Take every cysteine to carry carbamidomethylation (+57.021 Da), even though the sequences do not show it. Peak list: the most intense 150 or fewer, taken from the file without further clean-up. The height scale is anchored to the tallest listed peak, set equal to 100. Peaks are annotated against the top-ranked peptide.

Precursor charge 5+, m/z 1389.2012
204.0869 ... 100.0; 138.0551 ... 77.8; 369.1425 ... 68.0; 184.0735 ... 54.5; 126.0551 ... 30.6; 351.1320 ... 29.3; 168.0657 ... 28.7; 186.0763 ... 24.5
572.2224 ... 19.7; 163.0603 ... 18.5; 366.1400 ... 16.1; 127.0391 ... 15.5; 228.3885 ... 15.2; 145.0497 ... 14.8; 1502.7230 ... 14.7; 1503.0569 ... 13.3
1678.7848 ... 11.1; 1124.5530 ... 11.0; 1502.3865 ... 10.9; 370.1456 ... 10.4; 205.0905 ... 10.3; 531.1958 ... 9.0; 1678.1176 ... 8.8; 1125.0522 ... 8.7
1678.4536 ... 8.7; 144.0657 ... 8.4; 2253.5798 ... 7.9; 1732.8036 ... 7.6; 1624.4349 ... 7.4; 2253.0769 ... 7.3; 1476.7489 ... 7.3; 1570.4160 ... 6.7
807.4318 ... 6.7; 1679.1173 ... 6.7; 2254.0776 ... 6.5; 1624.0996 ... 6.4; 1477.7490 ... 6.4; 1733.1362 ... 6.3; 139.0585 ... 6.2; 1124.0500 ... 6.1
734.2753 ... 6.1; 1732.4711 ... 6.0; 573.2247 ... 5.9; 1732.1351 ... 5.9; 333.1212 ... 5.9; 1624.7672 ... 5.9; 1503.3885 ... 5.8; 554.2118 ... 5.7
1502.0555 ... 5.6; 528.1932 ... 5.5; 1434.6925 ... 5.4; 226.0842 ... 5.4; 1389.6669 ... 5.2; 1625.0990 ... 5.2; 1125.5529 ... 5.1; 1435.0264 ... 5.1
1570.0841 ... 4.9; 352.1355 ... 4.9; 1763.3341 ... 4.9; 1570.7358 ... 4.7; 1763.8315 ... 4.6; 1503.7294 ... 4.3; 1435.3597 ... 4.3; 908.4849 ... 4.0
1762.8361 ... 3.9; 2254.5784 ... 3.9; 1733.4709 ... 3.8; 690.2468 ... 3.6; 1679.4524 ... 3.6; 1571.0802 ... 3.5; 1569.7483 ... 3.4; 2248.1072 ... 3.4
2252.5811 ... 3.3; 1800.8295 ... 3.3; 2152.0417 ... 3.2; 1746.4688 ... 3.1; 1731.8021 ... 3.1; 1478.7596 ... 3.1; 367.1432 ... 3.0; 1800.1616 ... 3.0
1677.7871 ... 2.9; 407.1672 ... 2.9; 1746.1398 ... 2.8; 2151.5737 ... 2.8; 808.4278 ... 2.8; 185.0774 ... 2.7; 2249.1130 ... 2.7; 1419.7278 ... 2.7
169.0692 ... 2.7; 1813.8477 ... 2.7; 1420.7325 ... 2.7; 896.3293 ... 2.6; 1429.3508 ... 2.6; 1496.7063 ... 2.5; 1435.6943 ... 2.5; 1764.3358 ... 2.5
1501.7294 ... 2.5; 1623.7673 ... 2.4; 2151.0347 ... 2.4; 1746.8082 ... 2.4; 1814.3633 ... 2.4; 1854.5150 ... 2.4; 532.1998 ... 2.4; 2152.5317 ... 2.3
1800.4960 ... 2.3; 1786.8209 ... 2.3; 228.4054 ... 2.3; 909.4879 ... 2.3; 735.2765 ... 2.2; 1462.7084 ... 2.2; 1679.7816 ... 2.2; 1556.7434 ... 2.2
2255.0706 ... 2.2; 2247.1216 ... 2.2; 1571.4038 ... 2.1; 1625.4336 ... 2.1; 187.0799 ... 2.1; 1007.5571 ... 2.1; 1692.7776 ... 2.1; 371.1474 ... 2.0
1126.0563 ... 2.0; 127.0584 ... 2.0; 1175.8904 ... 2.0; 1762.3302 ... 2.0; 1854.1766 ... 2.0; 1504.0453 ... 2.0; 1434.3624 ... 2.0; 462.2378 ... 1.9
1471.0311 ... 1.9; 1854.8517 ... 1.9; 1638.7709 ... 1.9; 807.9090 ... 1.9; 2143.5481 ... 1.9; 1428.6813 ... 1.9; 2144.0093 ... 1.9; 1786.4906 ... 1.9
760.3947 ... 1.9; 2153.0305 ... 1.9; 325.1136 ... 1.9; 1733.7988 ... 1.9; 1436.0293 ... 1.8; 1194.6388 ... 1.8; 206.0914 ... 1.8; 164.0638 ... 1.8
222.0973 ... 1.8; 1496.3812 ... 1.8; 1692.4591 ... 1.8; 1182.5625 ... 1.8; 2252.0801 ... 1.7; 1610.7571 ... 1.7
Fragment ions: nothing assigned
Best hit: no reliable match
Measured neutral mass: 6940.970 Da

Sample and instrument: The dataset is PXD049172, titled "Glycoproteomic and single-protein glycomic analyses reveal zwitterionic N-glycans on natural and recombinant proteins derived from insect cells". Species in the dataset: Spodoptera frugiperda and Trichoplusia ni. Qualitative glycoproteomic survey of the native N-glycoproteome of insect cell lines used for recombinant protein production, looking for non-human glycan features such as phosphorylcholine and glucuronic acid. Whole-cell tryptic digests were enriched for glycopeptides by ion-pairing HILIC, and individual fractions were analysed by LC-MS/MS. These runs are fractions of a single pooled Sf9 sample. Recorded for this sample: strain: Sf9; material: whole cell lysate; medium: IPL-41 medium without additives; time: 4 days; extract: tryptic glycopeptides, IP-HILIC enriched; fraction: IP-HILIC fraction 35. Peptides were generated by digestion with trypsin. Instrument: Orbitrap Exploris 480.